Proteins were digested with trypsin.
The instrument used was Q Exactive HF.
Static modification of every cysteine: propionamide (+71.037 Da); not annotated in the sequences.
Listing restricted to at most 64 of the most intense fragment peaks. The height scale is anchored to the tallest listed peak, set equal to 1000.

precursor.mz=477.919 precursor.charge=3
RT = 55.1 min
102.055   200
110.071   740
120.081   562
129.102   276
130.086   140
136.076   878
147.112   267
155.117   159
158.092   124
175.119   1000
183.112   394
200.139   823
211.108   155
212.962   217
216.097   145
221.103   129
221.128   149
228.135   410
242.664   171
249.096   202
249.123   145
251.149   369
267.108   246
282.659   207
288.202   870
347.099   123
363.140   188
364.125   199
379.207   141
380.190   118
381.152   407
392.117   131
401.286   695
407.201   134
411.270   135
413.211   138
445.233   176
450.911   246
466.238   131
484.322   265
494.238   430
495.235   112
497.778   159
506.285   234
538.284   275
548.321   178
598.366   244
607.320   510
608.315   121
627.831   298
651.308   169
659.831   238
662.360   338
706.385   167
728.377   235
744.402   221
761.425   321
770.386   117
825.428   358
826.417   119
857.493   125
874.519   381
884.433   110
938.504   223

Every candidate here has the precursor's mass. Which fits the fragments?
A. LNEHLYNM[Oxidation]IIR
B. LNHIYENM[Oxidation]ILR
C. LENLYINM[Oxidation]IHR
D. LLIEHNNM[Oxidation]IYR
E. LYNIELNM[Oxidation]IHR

The peptide is LNEHLYNM[Oxidation]IIR (A). Totals of matched b and y ions: 15 for A, 9 for B, 3 for C, 2 for D and 2 for E.

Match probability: 99%
Peak annotations:
- 175.119: y1
- 288.202: y2
- 401.286: y3
- 548.321: y4
- 662.360: y5
- 825.428: y6
- 413.211: y6++
- 938.504: y7
- 538.284: y8++
- 659.831: y10++
- 228.135: b2
- 494.238: b4
- 607.320: b5
- 770.386: b6
- 884.433: b7
- 158.092: y1-NH3
- 484.322: y4-CH4SO
- 598.366: y5-CH4SO
- 761.425: y6-CH4SO
- 874.519: y7-CH4SO
- 627.831: y10-CH4SO++
- 651.308: y10-NH3++
- 211.108: b2-NH3
- 200.139: a2
- 466.238: a4
- 249.096: int. EH-H2O
- 251.149: int. HL
- 267.108: int. EH
- 363.140: int. NEH-H2O
- 380.190: int. EHL
- 381.152: int. NEH
- 102.055: imm E
- 110.071: imm H
- 136.076: imm Y